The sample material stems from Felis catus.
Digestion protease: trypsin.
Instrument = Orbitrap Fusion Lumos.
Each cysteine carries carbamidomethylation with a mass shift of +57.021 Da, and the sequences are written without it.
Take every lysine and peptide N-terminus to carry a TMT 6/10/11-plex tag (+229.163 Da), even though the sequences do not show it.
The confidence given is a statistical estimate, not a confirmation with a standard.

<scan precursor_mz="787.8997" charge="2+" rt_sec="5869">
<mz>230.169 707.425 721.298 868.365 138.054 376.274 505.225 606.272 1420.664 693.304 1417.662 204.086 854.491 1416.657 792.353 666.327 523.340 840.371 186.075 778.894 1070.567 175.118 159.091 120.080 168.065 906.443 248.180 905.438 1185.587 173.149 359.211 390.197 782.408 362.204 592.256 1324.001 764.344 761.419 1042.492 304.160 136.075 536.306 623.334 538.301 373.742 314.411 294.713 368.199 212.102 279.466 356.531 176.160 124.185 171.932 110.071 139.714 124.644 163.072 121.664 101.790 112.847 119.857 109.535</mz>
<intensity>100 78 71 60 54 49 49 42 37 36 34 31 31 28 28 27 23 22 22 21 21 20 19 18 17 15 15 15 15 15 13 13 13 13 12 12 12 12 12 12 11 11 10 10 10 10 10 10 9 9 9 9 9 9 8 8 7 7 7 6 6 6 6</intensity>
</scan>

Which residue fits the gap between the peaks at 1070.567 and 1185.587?
The gap amounts to 115.020; the matching residue is aspartate (D) at residue mass 115.027.

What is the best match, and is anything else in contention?
CDSEFPSFK (0.99)

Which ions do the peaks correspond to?
| m/z | ion |
|---|---|
| 120.080 | immonium F |
| 230.169 | cleaved tag |
| 362.204 | a1 |
| 376.274 | y1 |
| 390.197 | b1 |
| 505.225 | b2 |
| 523.340 | y2 |
| 592.256 | b3 |
| 693.304 | a4 |
| 707.425 | y4 |
| 721.298 | b4 |
| 778.894 | prec-H2O++ |
| 840.371 | a5 |
| 854.491 | y5 |
| 868.365 | b5 |
| 1070.567 | y7 |
| 1185.587 | y8 |

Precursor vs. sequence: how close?
Error in ppm: -0.2 (calculated m/z 787.8999).

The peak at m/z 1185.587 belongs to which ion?
What appears at m/z 1185.587 is y8, namely the last 8 residues (DSEFPSFK), charge 1+.

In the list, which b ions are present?
b1, b2, b3, b4 and b5.

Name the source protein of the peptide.
Replication protein A subunit (RPA1, A0ABI8AJ31), residues 504 to 512.